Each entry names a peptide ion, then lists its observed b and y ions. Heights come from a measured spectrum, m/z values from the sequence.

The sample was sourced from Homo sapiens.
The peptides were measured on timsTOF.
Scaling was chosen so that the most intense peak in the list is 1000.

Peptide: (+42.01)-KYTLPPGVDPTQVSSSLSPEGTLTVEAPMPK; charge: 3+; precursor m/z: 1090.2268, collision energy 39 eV
Peak: 472.259 / 341 "y4"
Peak: 543.296 / 346 "y5"
Peak: 548.308 / 1000 "b4"
Peak: 645.361 / 346 "b5"
Peak: 670.348 / 490 "b12++"
Peak: 672.339 / 409 "y6"
Peak: 685.355 / 438 "y13++"
Peak: 719.882 / 961 "b13++"
Peak: 728.871 / 524 "y14++"
Peak: 763.398 / 231 "b14++"
Peak: 771.407 / 260 "y7"
Peak: 785.413 / 466 "y15++"
Peak: 806.914 / 380 "b15++"
Peak: 828.929 / 279 "y16++"
Peak: 850.430 / 327 "b16++"
Peak: 872.445 / 260 "y17++"
Peak: 872.455 / 284 "y8"
Peak: 898.503 / 178 "b8"
Peak: 906.973 / 471 "b17++"
Peak: 950.489 / 414 "b18++"
Peak: 985.539 / 317 "y9"
Peak: 1013.530 / 240 "b9"
Peak: 1063.536 / 274 "b20++"
Peak: 1086.586 / 289 "y10"
Peak: 1092.047 / 303 "b21++"
Peak: 1142.571 / 356 "b22++"
Peak: 1143.608 / 192 "y11"
Peak: 1199.113 / 336 "b23++"
Peak: 1211.631 / 264 "b11"
Peak: 1249.637 / 149 "b24++"
Peak: 1272.650 / 240 "y12"
Peak: 1299.171 / 601 "b25++"
Peak: 1361.186 / 486 "y27++"
Peak: 1369.703 / 260 "y13"
Peak: 1399.211 / 279 "b27++"
Peak: 1456.735 / 457 "y14"

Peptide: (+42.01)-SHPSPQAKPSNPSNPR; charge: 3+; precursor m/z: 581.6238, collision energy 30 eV
Peak: 267.109 / 165 "b2"
Peak: 364.162 / 93 "b3"
Peak: 386.215 / 288 "y3"
Peak: 434.717 / 188 "y8++"
Peak: 451.194 / 207 "b4"
Peak: 473.247 / 200 "y4"
Peak: 486.749 / 330 "b9++"
Peak: 498.765 / 235 "y9++"
Peak: 530.265 / 340 "b10++"
Peak: 548.246 / 277 "b5"
Peak: 570.299 / 760 "y5"
Peak: 587.286 / 112 "b11++"
Peak: 598.313 / 170 "y11++"
Peak: 646.839 / 426 "y12++"
Peak: 676.305 / 312 "b6"
Peak: 679.328 / 237 "b13++"
Peak: 684.342 / 384 "y6"
Peak: 690.355 / 365 "y13++"
Peak: 736.350 / 114 "b14++"
Peak: 738.881 / 1000 "y14++"
Peak: 747.342 / 453 "b7"
Peak: 771.374 / 260 "y7"
Peak: 868.427 / 702 "y8"
Peak: 875.437 / 205 "b8"
Peak: 972.490 / 202 "b9"
Peak: 996.522 / 109 "y9"
Peak: 1067.559 / 219 "y10"
Peak: 1195.618 / 67 "y11"
Peak: 1379.703 / 107 "y13"

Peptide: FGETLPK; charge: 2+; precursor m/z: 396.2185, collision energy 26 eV
Peak: 244.166 / 428 "y2"
Peak: 334.140 / 259 "b3"
Peak: 357.250 / 394 "y3"
Peak: 435.187 / 568 "b4"
Peak: 458.297 / 331 "y4"
Peak: 587.340 / 631 "y5"
Peak: 644.361 / 1000 "y6"
Peak: 645.324 / 144 "b6"

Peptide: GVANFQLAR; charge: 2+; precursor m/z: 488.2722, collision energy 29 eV
Peak: 228.134 / 295 "b3"
Peak: 342.177 / 207 "b4"
Peak: 359.240 / 325 "y3"
Peak: 487.299 / 439 "y4"
Peak: 489.246 / 351 "b5"
Peak: 617.304 / 115 "b6"
Peak: 634.367 / 259 "y5"
Peak: 730.388 / 213 "b7"
Peak: 748.410 / 1000 "y6"
Peak: 819.447 / 223 "y7"

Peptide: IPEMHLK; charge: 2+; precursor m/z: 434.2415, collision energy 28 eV
Peak: 260.197 / 353 "y2"
Peak: 397.256 / 283 "y3"
Peak: 528.296 / 543 "y4"
Peak: 608.286 / 367 "b5"
Peak: 657.339 / 1000 "y5"
Peak: 754.392 / 883 "y6"